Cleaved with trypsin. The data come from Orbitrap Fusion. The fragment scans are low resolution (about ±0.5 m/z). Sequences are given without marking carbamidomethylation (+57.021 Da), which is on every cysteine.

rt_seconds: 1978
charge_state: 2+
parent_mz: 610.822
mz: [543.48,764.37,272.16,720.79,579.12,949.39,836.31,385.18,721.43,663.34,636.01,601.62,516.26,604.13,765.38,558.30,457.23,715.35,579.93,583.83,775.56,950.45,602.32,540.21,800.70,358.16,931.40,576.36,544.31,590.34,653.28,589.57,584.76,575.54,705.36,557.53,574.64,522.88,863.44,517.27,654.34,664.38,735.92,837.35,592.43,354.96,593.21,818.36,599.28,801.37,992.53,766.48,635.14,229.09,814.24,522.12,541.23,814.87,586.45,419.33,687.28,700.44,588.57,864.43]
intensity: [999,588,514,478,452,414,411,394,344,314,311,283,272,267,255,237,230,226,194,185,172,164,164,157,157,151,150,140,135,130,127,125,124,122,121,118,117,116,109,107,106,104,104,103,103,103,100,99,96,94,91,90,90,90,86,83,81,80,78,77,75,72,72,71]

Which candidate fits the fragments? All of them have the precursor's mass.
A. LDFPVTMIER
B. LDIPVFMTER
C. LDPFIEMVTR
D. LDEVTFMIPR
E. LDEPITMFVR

LDEVTFMIPR, choice D. The matched b and y ions number 2 for A, 2 for B, 5 for C, 14 for D and 7 for E.

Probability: 0.99
Ions assigned: {"y(6)": 764.37, "y(2)": 272.16, "b(8)": 949.39, "b(7)": 836.31, "y(3)": 385.18, "y(5)": 663.34, "y(4)": 516.26, "y(6) M+1": 765.38, "b(5)": 558.30, "b(4)": 457.23, "b(8) M+1": 950.45, "b(5)-H2O": 540.21, "b(3)": 358.16, "b(8)-H2O": 931.40, "b(6)": 705.36, "y(7)": 863.44, "y(4) M+1": 517.27, "y(5) M+1": 664.38, "b(7) M+1": 837.35, "b(7)-H2O": 818.36, "y(8)": 992.53, "b(2)": 229.09, "b(6)-H2O": 687.28, "y(7) M+1": 864.43}